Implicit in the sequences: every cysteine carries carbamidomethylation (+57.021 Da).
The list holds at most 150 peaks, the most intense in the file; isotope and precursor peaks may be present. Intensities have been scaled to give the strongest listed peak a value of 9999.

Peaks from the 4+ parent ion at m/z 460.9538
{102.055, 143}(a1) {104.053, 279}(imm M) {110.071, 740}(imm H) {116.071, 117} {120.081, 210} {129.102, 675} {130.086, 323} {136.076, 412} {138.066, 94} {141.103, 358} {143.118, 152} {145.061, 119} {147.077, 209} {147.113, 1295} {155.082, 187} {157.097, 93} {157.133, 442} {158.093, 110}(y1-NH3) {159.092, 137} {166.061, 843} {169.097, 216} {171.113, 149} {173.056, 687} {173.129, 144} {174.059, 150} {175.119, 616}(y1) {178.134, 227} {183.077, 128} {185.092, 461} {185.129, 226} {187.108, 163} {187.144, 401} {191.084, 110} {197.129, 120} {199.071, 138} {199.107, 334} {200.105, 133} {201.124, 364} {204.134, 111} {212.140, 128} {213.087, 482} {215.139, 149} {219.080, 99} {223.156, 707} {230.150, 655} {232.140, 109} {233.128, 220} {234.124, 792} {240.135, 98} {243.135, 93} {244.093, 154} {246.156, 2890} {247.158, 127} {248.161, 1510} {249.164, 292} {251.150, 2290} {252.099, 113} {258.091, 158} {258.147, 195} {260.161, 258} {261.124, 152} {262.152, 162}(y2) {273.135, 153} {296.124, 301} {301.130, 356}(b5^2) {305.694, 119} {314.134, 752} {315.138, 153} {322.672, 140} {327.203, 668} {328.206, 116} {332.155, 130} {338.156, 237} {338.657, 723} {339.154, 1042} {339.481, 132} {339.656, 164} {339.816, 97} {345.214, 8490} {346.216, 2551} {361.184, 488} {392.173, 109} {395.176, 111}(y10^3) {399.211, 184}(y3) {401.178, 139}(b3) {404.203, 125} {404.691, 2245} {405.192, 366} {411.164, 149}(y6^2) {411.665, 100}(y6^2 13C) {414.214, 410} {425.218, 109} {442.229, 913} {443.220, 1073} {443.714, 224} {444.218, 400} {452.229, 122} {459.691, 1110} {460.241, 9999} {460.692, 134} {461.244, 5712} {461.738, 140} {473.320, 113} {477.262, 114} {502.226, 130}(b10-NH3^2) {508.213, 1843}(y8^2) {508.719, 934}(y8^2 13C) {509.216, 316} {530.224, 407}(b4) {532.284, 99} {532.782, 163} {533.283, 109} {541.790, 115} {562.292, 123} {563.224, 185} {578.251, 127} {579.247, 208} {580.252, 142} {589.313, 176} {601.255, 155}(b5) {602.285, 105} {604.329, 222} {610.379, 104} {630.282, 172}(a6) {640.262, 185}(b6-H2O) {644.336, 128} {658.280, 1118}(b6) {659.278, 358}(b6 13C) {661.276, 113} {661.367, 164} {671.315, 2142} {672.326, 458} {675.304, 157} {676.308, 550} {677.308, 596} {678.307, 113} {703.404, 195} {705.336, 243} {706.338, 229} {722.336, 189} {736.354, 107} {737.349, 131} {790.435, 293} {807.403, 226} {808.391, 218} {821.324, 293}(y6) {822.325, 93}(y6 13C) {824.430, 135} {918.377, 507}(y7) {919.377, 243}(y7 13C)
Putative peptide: ERDEAGPAPPCMMHSR (prob. 0.99)
Modified residues: only the fixed ones | Chemical formula: C73H117N25O25S3 | Calculated mass: 1839.7815 Da | Mass error: +2.5 ppm | Share of listed intensity explained: 12% | Bonds covered: 10 of 15 | Source protein: Tubulointerstitial nephritis antigen-like (TINAGL1, Q9GZM7) | Protein's organism: Homo sapiens | Measured neutral mass: 1839.786 Da | Order taken from the database: E1-D3, P7-A8, C11-M13

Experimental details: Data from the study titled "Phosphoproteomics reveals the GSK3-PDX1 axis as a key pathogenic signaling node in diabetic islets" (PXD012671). Organisms in this study: Homo sapiens and Mus musculus. Experimental condition: material: pancreatic islets. Peptides were produced with trypsin as the protease. Acquired on Q Exactive with HCD.